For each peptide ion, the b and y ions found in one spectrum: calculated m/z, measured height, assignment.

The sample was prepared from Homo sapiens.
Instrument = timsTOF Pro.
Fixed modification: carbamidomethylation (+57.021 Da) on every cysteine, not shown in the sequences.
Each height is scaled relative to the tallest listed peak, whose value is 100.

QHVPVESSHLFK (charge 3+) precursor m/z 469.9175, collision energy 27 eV
266.12=26% = b2
294.18=16% = y2
365.19=97% = b3
407.27=32% = y3
462.25=30% = b4
473.75=42% = y8++
501.24=64% = b9++
522.28=98% = y9++
544.32=93% = y4
561.31=24% = b5
631.36=43% = y5
718.39=80% = y6
847.43=100% = y7
946.50=43% = y8
1043.55=22% = y9

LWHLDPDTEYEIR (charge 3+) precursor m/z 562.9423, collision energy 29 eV
288.20=82% = y2
417.25=100% = y3
580.31=51% = y4
665.34=85% = b5
810.40=54% = y6
877.42=48% = b7
925.43=29% = y7
978.47=20% = b8

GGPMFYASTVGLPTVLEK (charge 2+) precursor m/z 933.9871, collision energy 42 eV
389.24=53% = y3
490.21=98% = b5
653.28=59% = b6
686.41=84% = y6
724.31=84% = b7
811.34=50% = b8
856.51=100% = y8
912.39=57% = b9
955.58=64% = y9
1056.63=76% = y10
1143.66=61% = y11
1214.70=35% = y12
1377.76=72% = y13

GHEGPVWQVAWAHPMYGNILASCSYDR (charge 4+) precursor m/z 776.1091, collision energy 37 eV
324.13=100% = b3
429.67=48% = y7++
453.21=64% = y3
486.22=67% = y8++
495.74=58% = b9++
531.26=36% = b10++
540.24=36% = y4
577.27=59% = b6
624.30=43% = b11++
700.27=41% = y5
728.35=68% = b13++
763.35=65% = b7
787.30=96% = y6
842.40=10% = b15++
858.34=35% = y7
891.41=30% = b8
892.40=54% = y15++
952.44=36% = b17++
971.43=22% = y8
990.48=30% = b9
1009.46=89% = b18++
1056.47=50% = y18++
1061.52=29% = b10
1066.00=79% = b19++
1106.01=35% = y19++
1247.60=12% = b11

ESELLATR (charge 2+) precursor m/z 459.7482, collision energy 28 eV
217.08=42% = b2
346.12=32% = b3
347.20=100% = y3
460.29=91% = y4
573.37=71% = y5
702.41=43% = y6
789.45=57% = y7

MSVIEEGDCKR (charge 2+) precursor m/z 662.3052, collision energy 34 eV
303.21=27% = y2
318.15=29% = b3
463.24=30% = y3
560.27=17% = b5
578.27=15% = y4
635.29=24% = y5
764.34=47% = y6
861.37=21% = b8
893.38=100% = y7
1006.46=45% = y8
1105.53=24% = y9
1192.56=24% = y10

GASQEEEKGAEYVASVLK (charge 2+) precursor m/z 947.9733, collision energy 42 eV
344.16=86% = b4
473.20=67% = b5
616.40=61% = y6
731.28=100% = b7
779.47=63% = y7
859.38=66% = b8
979.55=59% = y9
987.44=53% = b10
1036.57=40% = y10
1116.48=46% = b11
1164.66=48% = y11
1293.70=42% = y12

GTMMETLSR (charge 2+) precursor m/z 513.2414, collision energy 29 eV
262.15=36% = y2
290.12=39% = b3
375.24=28% = y3
476.28=67% = y4
605.33=100% = y5
651.25=21% = b6
736.37=64% = y6
867.41=26% = y7

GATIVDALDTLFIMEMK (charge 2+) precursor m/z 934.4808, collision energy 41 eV
343.20=61% = b4
407.20=65% = y3
442.27=48% = b5
538.24=69% = y4
557.29=45% = b6
628.33=93% = b7
651.32=100% = y5
798.39=84% = y6
911.47=57% = y7
957.49=65% = b10
1012.52=43% = y8
1127.55=25% = y9
1217.64=44% = b12
1240.63=31% = y10
1426.70=58% = y12

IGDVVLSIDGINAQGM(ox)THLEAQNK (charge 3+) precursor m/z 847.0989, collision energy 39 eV
286.14=100% = b3
385.21=56% = b4
460.25=53% = y4
484.28=94% = b5
589.29=33% = y5
597.36=60% = b6
636.80=33% = y11++
684.39=31% = b7
729.34=50% = y13++
814.40=69% = y15++
871.91=98% = y16++
971.97=41% = y18++
1028.51=66% = y19++
1078.04=50% = y20++
1213.60=56% = y23++
1272.60=31% = y11
1343.64=6% = y12